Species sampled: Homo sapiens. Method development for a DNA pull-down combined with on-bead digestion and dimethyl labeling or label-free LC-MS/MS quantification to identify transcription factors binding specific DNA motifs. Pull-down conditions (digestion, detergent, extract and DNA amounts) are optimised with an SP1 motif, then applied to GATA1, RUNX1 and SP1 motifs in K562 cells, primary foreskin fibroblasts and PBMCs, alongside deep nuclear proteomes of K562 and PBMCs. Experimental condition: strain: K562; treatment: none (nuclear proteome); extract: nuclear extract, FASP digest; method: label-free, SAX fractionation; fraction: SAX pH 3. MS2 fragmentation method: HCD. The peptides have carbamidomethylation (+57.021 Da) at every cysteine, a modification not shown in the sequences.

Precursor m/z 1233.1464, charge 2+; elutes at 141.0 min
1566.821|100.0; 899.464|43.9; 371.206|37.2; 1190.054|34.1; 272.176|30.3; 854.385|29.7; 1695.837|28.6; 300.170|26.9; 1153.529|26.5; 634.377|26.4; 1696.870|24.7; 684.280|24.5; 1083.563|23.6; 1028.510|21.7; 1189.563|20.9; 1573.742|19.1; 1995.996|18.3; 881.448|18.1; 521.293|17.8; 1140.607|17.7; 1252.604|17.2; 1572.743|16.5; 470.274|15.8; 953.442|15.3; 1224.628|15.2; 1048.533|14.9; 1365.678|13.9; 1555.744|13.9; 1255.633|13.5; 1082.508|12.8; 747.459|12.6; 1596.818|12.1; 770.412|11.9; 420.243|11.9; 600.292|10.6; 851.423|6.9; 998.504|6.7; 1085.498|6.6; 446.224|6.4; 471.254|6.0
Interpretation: WIAVGDKEPTIDETYILTSSVK (prob. 0.99)
Monoisotopic mass: 2464.2737 Da; Source protein: Midasin (MDN1, Q9NU22); Location: 1042-1063; Protein's organism: Homo sapiens; Observed mass: 2464.278 Da
Ions assigned:
272.176	a2
300.170	b2
371.206	b3
420.243	y4
470.274	b4
521.293	y5
634.377	y6
747.459	y7
770.412	b7
881.448	b8-H2O
899.464	b8
998.504	y18 2+
1083.563	y20 2+
1140.607	y10
1224.628	parent-NH3 2+
1255.633	y11
1555.744	b14
1566.821	y14
1695.837	y15
1995.996	y18